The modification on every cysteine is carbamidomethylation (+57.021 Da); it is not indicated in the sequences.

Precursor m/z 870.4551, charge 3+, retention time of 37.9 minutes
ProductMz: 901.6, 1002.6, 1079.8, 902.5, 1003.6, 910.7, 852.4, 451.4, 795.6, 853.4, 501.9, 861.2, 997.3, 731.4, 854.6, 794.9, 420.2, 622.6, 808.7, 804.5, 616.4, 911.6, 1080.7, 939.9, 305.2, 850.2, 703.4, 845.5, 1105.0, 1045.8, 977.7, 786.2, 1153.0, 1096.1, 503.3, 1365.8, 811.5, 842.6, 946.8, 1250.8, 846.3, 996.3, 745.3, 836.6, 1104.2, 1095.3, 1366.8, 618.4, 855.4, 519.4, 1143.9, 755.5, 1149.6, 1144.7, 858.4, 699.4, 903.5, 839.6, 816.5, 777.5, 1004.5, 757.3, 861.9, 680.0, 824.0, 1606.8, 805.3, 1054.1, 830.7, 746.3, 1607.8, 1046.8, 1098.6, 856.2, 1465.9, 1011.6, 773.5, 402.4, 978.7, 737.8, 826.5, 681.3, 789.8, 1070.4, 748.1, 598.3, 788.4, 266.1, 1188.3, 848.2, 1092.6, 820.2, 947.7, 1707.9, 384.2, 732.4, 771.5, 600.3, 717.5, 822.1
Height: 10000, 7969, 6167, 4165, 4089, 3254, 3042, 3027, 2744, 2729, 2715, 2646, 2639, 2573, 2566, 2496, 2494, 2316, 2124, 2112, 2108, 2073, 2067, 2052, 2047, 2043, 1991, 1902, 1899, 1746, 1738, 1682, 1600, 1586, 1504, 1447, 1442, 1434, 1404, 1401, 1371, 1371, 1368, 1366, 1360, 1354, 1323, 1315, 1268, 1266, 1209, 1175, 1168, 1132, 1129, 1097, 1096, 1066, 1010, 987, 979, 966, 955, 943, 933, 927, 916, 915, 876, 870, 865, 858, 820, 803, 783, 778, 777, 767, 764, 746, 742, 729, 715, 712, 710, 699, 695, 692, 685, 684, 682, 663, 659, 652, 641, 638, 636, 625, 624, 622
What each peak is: 1079.8 -> y20^2 | 910.7 -> b8 | 451.4 -> b4 | 731.4 -> y7 | 420.2 -> y4 | 622.6 -> b11^2 | 808.7 -> y22^3 | 911.6 -> b8 M+1 | 939.9 -> b17^2 | 305.2 -> y3 | 850.2 -> y16^2 | 1045.8 -> b19^2 | 977.7 -> y9 | 1153.0 -> b21^2 | 1365.8 -> y13 | 1250.8 -> y12 | 996.3 -> b18^2 | 1095.3 -> b20^2 | 1366.8 -> y13 M+1 | 618.4 -> y6 | 519.4 -> y5 | 1143.9 -> y21^2 or b21-H2O^2 | 1149.6 -> y11 | 839.6 -> b7 | 816.5 -> b15^2 | 680.0 -> b12^2 | 830.7 -> y8 | 402.4 -> y4-H2O | 978.7 -> y9 M+1 | 1188.3 -> b22^2 | 1092.6 -> y10 | 732.4 -> y7 M+1 | 600.3 -> y6-H2O
Top hit: GKHKPQYAPHVDTGDFVIVVN[Deamidated]ASK via the M+1 peak [likely]
Observed mass: 2608.343 Da (M+1 peak)

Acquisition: Organism(s): Cutibacterium granulosum DSM 20700. The peptides result from digestion with trypsin. Mass spectrometer Orbitrap Fusion Lumos, fragmentation CID. Fragments were measured at unit resolution, so match them within 0.5 m/z.